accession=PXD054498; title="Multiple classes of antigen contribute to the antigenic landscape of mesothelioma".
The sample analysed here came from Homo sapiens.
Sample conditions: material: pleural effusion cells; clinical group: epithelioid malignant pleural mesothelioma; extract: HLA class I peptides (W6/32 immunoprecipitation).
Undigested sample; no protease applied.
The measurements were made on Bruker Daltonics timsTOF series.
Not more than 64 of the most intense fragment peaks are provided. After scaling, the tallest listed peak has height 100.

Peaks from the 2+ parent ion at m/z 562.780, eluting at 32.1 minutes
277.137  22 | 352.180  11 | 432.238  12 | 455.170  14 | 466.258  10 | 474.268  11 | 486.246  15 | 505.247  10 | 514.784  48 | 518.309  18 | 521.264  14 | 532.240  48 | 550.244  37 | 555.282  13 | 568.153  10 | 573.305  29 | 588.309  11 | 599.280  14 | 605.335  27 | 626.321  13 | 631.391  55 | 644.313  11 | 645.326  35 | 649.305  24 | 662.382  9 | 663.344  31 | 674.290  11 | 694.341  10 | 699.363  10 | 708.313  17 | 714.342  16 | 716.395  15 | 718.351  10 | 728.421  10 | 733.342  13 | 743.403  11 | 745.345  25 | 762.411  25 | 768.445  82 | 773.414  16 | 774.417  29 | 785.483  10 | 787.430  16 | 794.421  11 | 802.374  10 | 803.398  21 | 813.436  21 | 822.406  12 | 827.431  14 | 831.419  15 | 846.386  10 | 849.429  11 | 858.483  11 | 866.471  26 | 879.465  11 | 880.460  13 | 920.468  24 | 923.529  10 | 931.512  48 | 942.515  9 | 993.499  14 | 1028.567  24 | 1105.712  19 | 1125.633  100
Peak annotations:
532.240  b4-H2O
550.244  b4
645.326  b5-H2O
663.344  b5
762.411  b6
831.419  b7-H2O
849.429  b7
866.471  y7
920.468  b8
Sequence: EEKYIVSAW, 99%
Chemical formula: C53H77N11O16; Intensity explained: 19%; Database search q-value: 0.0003; Source protein: Protein Hook homolog 3 (HOOK3, Q86VS8); Protein positions: 661-669; Organism: Homo sapiens; Neutral mass: 1123.545 Da; Residues whose order the peaks leave open: K3-Y4